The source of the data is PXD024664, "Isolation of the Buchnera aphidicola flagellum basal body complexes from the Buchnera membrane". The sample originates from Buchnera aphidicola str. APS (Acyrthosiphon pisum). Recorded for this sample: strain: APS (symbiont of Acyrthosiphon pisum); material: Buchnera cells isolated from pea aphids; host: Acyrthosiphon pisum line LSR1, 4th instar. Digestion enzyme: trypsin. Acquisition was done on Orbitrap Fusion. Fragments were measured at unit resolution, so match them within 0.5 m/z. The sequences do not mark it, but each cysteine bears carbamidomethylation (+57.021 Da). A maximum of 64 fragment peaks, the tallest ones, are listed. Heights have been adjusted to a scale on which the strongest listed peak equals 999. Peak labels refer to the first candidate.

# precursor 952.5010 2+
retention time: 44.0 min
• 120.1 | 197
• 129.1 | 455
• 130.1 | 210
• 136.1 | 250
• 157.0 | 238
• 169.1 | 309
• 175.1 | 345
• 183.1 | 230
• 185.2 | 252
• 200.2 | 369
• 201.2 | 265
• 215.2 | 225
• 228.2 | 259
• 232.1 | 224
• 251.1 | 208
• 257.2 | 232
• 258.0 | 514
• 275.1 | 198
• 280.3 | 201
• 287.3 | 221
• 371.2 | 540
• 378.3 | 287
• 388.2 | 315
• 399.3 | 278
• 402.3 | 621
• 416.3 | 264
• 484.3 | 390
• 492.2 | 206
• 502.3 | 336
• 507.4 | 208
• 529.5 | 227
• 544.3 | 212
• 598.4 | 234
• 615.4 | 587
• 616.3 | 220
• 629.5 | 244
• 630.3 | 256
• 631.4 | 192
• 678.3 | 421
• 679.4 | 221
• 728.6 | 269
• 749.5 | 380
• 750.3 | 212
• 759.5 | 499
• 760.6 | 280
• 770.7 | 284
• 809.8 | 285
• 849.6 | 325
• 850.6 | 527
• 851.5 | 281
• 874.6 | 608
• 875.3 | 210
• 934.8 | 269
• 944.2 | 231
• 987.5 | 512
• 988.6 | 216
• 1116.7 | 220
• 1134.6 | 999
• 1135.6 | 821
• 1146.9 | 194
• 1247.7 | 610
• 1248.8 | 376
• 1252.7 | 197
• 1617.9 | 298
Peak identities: 120.1 [immonium F], 175.1 [y1+], 215.2 [y2-NH3+], 232.1 [y2+], 287.3 [b3+], 402.3 [y4+], 544.3 [b5+], 630.3 [y6+], 759.5 [y7+], 760.6 [y7+ isotope], 809.8 [y14++], 874.6 [y8+], 987.5 [y9+], 988.6 [y9+ isotope], 1116.7 [y10-H2O+], 1134.6 [y10+], 1135.6 [y10+ isotope], 1247.7 [y11+], 1248.8 [y11+ isotope], 1617.9 [y14+]
Call: KSAPCIIFIDEIDAVGR
Assignment confidence: almost certain
Alternatives: none found
Modifications: only the fixed ones
Elemental formula: C84H138N22O26S
Mass error: +0.1 ppm
Explained intensity: 39%
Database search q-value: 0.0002
Protein match: ATP-dependent zinc metalloprotease FtsH (ftsH, P57462)
Residues: 242-258